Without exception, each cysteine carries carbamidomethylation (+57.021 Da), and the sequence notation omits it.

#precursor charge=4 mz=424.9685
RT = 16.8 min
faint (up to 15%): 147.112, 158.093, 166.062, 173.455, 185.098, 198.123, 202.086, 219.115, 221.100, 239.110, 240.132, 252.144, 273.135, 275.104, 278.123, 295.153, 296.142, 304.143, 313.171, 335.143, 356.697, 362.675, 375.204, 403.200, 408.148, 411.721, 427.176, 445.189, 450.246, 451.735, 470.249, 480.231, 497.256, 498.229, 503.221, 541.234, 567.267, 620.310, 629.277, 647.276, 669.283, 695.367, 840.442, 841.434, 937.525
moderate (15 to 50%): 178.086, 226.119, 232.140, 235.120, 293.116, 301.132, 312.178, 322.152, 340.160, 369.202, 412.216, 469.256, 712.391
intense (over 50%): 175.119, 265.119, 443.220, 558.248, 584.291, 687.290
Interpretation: TTHYGSLPQKSQHGR (0.99)
Mods: none
Elemental formula: C72H113N25O23
Theoretical neutral mass: 1695.8441 Da
Precursor mass error: +0.5 ppm
Intensity explained: 36%
Backbone bonds with an ion: 11 of 14
Peak labels: 158.093 = y(1)-17 | 175.119 = y(1) | 232.140 = y(2) | 313.171 = y(8)^3+ | 322.152 = b(3)-18 | 340.160 = b(3) | 356.697 = y(6)^2+ | 369.202 = y(3) | 411.721 = y(7)-18^2+ | 412.216 = y(7)-17^2+ | 469.256 = y(8)^2+ | 480.231 = y(4)-17 | 497.256 = y(4) | 503.221 = b(4) | 567.267 = y(5)-17 | 584.291 = y(5) | 629.277 = b(6)-18 | 647.276 = b(6) | 695.367 = y(6)-17 | 712.391 = y(6) | 840.442 = y(7)

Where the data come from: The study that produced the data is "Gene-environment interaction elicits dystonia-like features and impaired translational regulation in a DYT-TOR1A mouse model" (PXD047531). The sample is from Mus musculus. Sample details: material: cerebral cortex; treatment: naive (no nerve injury); fraction: 5. Cleavage enzyme: trypsin. The measurements used Orbitrap Fusion as the mass spectrometer and HCD for fragmentation.